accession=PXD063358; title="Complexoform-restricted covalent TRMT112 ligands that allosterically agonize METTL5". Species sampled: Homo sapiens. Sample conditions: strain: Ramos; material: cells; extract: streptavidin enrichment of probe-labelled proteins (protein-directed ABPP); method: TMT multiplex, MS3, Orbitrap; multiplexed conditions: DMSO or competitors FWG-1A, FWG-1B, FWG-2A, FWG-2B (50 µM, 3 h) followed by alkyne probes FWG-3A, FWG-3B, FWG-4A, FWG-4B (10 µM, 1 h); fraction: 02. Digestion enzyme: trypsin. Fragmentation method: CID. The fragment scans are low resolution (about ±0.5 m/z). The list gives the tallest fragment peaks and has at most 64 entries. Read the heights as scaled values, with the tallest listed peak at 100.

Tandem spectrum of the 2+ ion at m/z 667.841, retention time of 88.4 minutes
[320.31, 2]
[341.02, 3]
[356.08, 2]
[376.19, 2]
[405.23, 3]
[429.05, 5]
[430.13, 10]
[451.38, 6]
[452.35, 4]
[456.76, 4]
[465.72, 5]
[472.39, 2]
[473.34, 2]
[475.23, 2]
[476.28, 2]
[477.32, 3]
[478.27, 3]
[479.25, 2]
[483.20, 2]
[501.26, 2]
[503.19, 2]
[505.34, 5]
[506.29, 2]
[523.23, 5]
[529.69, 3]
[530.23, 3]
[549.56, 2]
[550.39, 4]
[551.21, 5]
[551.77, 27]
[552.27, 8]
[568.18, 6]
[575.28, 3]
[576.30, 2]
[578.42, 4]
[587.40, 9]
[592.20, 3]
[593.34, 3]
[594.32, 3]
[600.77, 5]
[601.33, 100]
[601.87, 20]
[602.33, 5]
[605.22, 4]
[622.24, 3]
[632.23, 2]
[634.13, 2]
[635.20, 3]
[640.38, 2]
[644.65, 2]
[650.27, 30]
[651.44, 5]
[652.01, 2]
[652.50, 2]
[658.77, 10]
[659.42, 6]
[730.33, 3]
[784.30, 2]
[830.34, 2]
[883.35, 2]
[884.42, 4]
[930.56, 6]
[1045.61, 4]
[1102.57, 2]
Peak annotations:
y4: 405.23
y6 +SL: 605.22
y8 +PQ: 830.34
b1 +(tmtpro)-A: 376.19
b2 +E: 505.34
b4 +PQ: 730.33
b6 +SL: 930.56
b7 +D: 1045.61
b8 +G: 1102.57
y6-18: 587.40
a2: 477.32
precursor-18^2: 658.77
Putative IDs:
- (tmtpro)-AEPQSLDGVD	fairly confident
Mods: a TMTpro tag on the N-terminus
Theoretical neutral mass: 1333.6686 Da
Cleavages seen: 6 of 9
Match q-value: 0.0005
Measured neutral mass: 1333.667 Da